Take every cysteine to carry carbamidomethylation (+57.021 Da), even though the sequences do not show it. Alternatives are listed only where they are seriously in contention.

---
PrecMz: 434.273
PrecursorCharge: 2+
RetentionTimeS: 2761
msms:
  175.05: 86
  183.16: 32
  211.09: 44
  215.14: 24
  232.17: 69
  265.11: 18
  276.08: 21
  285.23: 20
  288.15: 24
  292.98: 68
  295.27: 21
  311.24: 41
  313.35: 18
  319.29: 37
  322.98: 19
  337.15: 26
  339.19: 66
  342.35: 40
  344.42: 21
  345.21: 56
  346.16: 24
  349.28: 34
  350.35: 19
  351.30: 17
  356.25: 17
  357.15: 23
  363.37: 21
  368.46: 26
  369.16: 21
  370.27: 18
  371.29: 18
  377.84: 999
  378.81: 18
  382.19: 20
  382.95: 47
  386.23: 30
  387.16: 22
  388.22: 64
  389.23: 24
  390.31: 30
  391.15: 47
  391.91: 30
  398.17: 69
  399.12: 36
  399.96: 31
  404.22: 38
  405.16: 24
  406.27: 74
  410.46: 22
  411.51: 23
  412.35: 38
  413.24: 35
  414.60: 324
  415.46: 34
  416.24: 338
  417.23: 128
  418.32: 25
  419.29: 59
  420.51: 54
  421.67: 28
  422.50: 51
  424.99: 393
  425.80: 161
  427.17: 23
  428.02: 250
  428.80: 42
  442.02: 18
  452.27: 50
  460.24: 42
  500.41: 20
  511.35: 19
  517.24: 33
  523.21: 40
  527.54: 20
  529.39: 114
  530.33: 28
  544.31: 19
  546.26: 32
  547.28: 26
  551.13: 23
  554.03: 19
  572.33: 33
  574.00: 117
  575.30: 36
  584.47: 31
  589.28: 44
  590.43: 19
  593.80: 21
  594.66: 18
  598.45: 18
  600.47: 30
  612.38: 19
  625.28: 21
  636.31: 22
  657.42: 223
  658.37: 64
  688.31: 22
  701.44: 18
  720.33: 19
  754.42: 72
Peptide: LPGALALGR (prob. 0.99)
Chemical formula: C39H70N12O10
Explained intensity: 48%
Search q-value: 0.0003
Protein: Proline-rich basic protein 1 (PROB1, E7EW31)
Precursor neutral mass: 866.531 Da
Peak identities: 175.05: y1 | 232.17: y2 | 345.21: y3 | 416.24: y4 | 529.39: y5 | 600.47: y6 | 657.42: y7 | 754.42: y8 | 377.84: y8 2+ | 211.09: b2 | 339.19: b4 | 452.27: b5 | 523.21: b6 | 636.31: b7 | 215.14: y2-NH3 | 183.16: a2 | 424.99: precursor-H2O 2+ | 417.23: y4 13C | 530.33: y5 13C | 658.37: y7 13C

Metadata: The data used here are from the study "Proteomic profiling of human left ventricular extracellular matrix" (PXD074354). Source species: Homo sapiens. Recorded for this sample: material: decellularized left ventricular extracellular matrix (pooled). Peptides were produced with trypsin as the protease. Run on LTQ Orbitrap, fragmented with CID. The fragment scans are low resolution (about ±0.5 m/z).